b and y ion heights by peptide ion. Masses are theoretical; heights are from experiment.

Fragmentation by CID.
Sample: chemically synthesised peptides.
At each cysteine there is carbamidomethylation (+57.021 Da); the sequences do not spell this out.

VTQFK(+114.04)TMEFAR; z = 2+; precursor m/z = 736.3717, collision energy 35
246.156	7	y2+
329.182	7	b3+
393.224	31	y3+
475.742	2	b7++
476.250	9	b4+
498.750	5	y7++
522.267	31	y4+
572.284	16	y8++
613.797	23	b9++
636.314	34	y9++
649.316	3	b10++
653.308	33	y5+
686.838	52	y10++
718.388	100	b5+
754.355	75	y6+
819.436	14	b6+
950.476	14	b7+
996.493	41	y7+
1079.519	19	b8+
1143.562	45	y8+
1226.587	9	b9+
1271.620	6	y9+
1297.625	17	b10+

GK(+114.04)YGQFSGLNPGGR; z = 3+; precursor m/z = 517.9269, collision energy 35
175.119	1	y1+
193.611	11	y4++
232.140	2	y2+
250.632	9	y5++
289.162	5	y3+
300.167	10	b2+
307.174	4	y6++
324.659	2	b5++
335.685	6	y7++
379.201	16	y8++
386.215	100	y4+
398.193	9	b6++
441.709	19	b7++
452.735	27	y9++
463.230	9	b3+
470.220	9	b8++
500.258	76	y5+
520.251	1	b4+
526.762	29	b9++
545.275	8	y11++
583.783	85	b10++
613.342	11	y6+
626.807	28	y12++
632.309	2	b11++
648.310	15	b5+
660.820	3	b12++
670.363	35	y7+
757.395	14	y8+
795.378	11	b6+
882.410	5	b7+
904.464	2	y9+
939.432	4	b8+
1052.516	3	b9+
1166.559	3	b10+

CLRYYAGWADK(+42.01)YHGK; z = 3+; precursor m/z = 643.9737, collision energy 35
204.134	7	y2+
215.615	3	b3++
297.147	19	b4++
337.685	17	y5++
341.193	21	y3+
378.679	2	b5++
395.198	22	y6++
414.197	11	b6++
430.223	35	b3+
442.708	9	b7++
504.257	32	y4+
523.756	27	y8++
535.747	36	b8++
552.267	44	y9++
571.266	34	b9++
587.786	10	y10++
593.286	5	b4+
628.779	11	b10++
669.317	2	y11++
674.362	27	y5+
713.832	18	b11++
750.849	7	y12++
756.350	20	b5+
789.389	100	y6+
795.364	7	b12++
827.387	41	b6+
828.900	19	y13++
860.426	98	y7+
863.893	74	b13++
884.408	77	b7+
885.442	39	y14++
892.404	25	b14++
1046.505	8	y8+
1070.488	26	b8+
1103.527	13	y9+
1141.525	16	b9+
1174.564	2	y10+
1256.552	11	b10+
1426.657	2	b11+
1589.721	2	b12+

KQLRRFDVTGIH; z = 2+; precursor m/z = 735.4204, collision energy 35
269.161	4	y2+
326.182	8	y3+
415.261	2	b6++
427.230	12	y4+
472.775	86	b7++
522.309	6	b8++
526.298	78	y5+
550.802	4	y9++
572.833	6	b9++
601.344	39	b10++
607.344	8	y10++
641.325	10	y6+
657.886	69	b11++
671.373	51	y11++
682.447	18	b5+
788.394	6	y7+
829.516	6	b6+
944.495	100	y8+
1043.611	8	b8+
1100.596	2	y9+
1213.680	2	y10+
1314.764	10	b11+

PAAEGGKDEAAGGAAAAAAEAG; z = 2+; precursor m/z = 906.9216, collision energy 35
369.177	7	b4+
418.193	3	y5+
426.198	2	b5+
483.220	3	b6+
489.230	5	y6+
556.254	8	b13++
560.267	5	y7+
591.773	4	b14++
611.315	9	b7+
627.291	12	b15++
631.305	4	y8+
662.810	17	b16++
694.326	9	y17++
698.329	33	b17++
702.342	3	y9+
722.837	4	y18++
726.342	11	b8+
733.847	44	b18++
759.363	4	y10+
769.366	28	b19++
787.358	3	y19++
816.385	9	y11+
822.877	4	y20++
833.887	100	b20++
855.384	20	b9+
858.395	3	y21++
869.406	79	b21++
887.422	5	y12+
926.421	31	b10+
958.459	3	y13+
997.458	47	b11+
1054.480	11	b12+
1087.501	3	y14+
1111.501	11	b13+
1182.539	24	b14+
1202.528	1	y15+
1253.576	30	b15+
1324.613	31	b16+
1330.623	2	y16+
1387.645	3	y17+
1395.650	26	b17+
1444.666	8	y18+
1466.687	10	b18+
1537.724	5	b19+
1644.746	1	y20+

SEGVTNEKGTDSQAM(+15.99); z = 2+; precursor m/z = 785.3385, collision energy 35
237.090	14	y2+
274.103	1	b3+
365.149	5	y3+
373.172	2	b4+
452.181	14	y4+
474.219	17	b5+
548.732	3	y10++
567.208	3	y5+
588.262	2	b6+
599.256	1	y11++
603.268	1	b12++
648.790	1	y12++
667.297	9	b13++
668.256	1	y6+
702.815	39	b14++
717.305	4	b7+
725.277	5	y7+
741.822	2	y14++
845.400	2	b8+
853.372	2	y8+
982.415	2	y9+
1003.469	5	b10+
1096.458	100	y10+
1118.496	27	b11+
1205.528	12	b12+
1333.587	33	b13+
1404.624	27	b14+

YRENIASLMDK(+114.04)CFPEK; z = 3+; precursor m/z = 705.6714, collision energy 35
225.111	2	b3++
260.642	7	y4++
276.155	9	y2+
282.132	2	b4++
320.172	5	b2+
338.674	6	b5++
373.208	91	y3+
374.193	22	b6++
417.709	8	b7++
449.214	5	b3+
461.726	36	y6++
474.251	16	b8++
519.240	35	y7++
520.277	50	y4+
539.771	9	b9++
563.257	20	b4+
584.760	51	y8++
597.285	15	b10++
641.302	56	y9++
676.341	61	b5+
680.307	87	y5+
684.818	54	y10++
718.354	11	b11++
720.336	10	y11++
747.378	82	b6+
776.879	48	y12++
798.369	21	b12++
834.410	60	b7+
871.903	100	b13++
898.421	9	y14++
920.429	14	b14++
922.445	35	y6+
947.495	93	b8+
976.472	12	y15++
984.951	50	b15++
1037.472	72	y7+
1078.535	40	b9+
1168.513	42	y8+
1193.562	22	b10+
1281.597	19	y9+
1368.629	9	y10+
1435.700	2	b11+

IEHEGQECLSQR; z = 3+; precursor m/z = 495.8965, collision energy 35
175.119	5	y1+
195.608	1	y3++
243.134	4	b2+
252.150	4	y4++
303.178	10	y2+
332.166	15	y5++
347.661	7	b6++
380.193	6	b3+
390.210	100	y3+
396.687	5	y6++
412.183	19	b7++
460.716	4	y7++
489.227	7	y8++
503.294	53	y4+
509.235	4	b4+
548.740	33	b9++
553.748	3	y9++
566.257	4	b5+
592.256	4	b10++
622.278	11	y10++
656.285	5	b11++
663.324	32	y5+
686.799	8	y11++
694.315	20	b6+
792.367	6	y6+
823.358	11	b7+
983.389	6	b8+

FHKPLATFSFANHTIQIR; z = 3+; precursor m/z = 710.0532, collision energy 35
285.135	23	b2+
413.230	5	b3+
416.262	1	y3+
529.346	2	y4+
624.332	1	b11++
630.393	4	y5+
681.354	2	b12++
694.404	1	b6+
749.883	2	b13++
753.397	2	y13++
767.452	2	y6+
809.939	1	y14++
858.465	100	y15++
881.495	2	y7+
922.513	57	y16++
952.532	2	y8+
977.520	2	b17++
1186.633	1	y10+

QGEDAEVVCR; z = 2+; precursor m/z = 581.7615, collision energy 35
175.119	4	y1+
186.087	2	b2+
315.130	6	b3+
335.150	50	y2+
367.187	2	y6++
430.157	6	b4+
434.218	100	y3+
489.221	3	y8++
501.194	4	b5+
533.286	72	y4+
630.237	5	b6+
662.329	59	y5+
729.305	8	b7+
733.366	27	y6+
828.373	6	b8+
848.393	21	y7+
977.436	6	y8+
988.404	2	b9+
1034.457	3	y9+

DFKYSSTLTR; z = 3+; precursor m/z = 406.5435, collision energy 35
175.119	5	y1+
195.129	9	y3++
245.653	25	y4++
263.103	16	b2+
276.167	44	y2+
277.634	1	b4++
289.169	12	y5++
321.150	7	b5++
332.685	3	y6++
364.666	17	b6++
389.251	100	y3+
391.198	8	b3+
415.190	10	b7++
471.732	13	b8++
478.264	71	y8++
490.298	27	y4+
522.256	6	b9++
551.798	3	y9++
554.261	2	b4+
577.330	4	y5+
641.293	8	b5+
728.325	12	b6+
829.373	10	b7+

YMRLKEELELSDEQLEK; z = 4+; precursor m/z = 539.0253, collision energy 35
226.110	1	b3++
259.153	4	y4++
274.483	1	b6+++
276.155	10	y2+
323.674	4	y5++
355.192	1	b8+++
381.187	21	y6++
389.239	25	y3+
398.206	9	b9+++
411.221	3	b6++
424.703	45	y7++
435.901	21	b10+++
451.212	5	b3+
464.911	64	b11+++
475.742	5	b7++
481.245	10	y8++
503.254	31	b12+++
517.298	38	y4+
530.602	100	y13+++
532.284	27	b8++
546.268	10	b13+++
564.296	3	b4+
568.296	1	y14+++
588.954	23	b14+++
596.805	77	b9++
602.309	5	y10++
620.330	5	y15+++
626.649	27	b15+++
646.341	22	y5+
653.347	78	b10++
664.010	23	y16+++
666.830	4	y11++
669.663	38	b16+++
692.391	6	b5+
696.863	35	b11++
754.377	27	b12++
761.368	38	y6+
818.898	10	b13++
821.434	2	b6+
848.400	20	y7+
882.927	26	b14++
929.991	3	y15++
939.469	6	b15++
961.484	1	y8+

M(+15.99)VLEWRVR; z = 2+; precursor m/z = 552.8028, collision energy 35
175.119	26	y1+
247.111	23	b2+
274.187	10	y2+
308.688	44	y4++
360.195	31	b3+
373.209	6	y5++
416.213	4	b6++
429.751	13	y6++
430.288	11	y3+
465.747	3	b7++
479.285	11	y7++
489.238	40	b4+
616.368	100	y4+
675.317	4	b5+
745.410	14	y5+
831.418	10	b6+
858.494	13	y6+
930.487	36	b7+
957.563	4	y7+